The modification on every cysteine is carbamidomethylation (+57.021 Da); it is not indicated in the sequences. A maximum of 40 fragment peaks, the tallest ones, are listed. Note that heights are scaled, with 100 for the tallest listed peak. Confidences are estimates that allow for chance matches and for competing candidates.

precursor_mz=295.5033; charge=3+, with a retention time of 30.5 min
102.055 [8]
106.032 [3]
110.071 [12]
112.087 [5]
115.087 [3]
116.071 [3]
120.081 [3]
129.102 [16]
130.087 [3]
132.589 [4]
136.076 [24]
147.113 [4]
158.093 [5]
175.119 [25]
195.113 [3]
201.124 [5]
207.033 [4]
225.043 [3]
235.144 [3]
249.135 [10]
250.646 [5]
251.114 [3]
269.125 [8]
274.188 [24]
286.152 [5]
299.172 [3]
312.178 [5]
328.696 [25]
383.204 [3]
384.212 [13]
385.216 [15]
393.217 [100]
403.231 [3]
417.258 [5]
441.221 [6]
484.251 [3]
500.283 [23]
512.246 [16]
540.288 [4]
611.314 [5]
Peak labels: {"175.119": "y1 +R", "274.188": "y2 +V", "403.231": "y3 +E", "500.283": "y4 +P", "250.646": "y4++", "328.696": "y5++ +R", "393.217": "y6++ +E", "385.216": "b3 +VER", "611.314": "b5 +PE", "158.093": "y1-NH3", "384.212": "y6-H2O++", "201.124": "a2", "286.152": "int. ER", "383.204": "int. ERP", "512.246": "int. ERPE", "102.055": "E immonium", "112.087": "R-NH3 immonium"}
Assignment: VERPEVR
Estimated confidence: confident, 99%
Competing matches: n/a
Molecular formula: C37H65N13O12 | Calculated mass: 883.4876 Da | Share of listed intensity explained: 68% | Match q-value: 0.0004 | Order not shown by the fragments: none

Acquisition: Enzyme: trypsin. Setup: Orbitrap Exploris 480, HCD.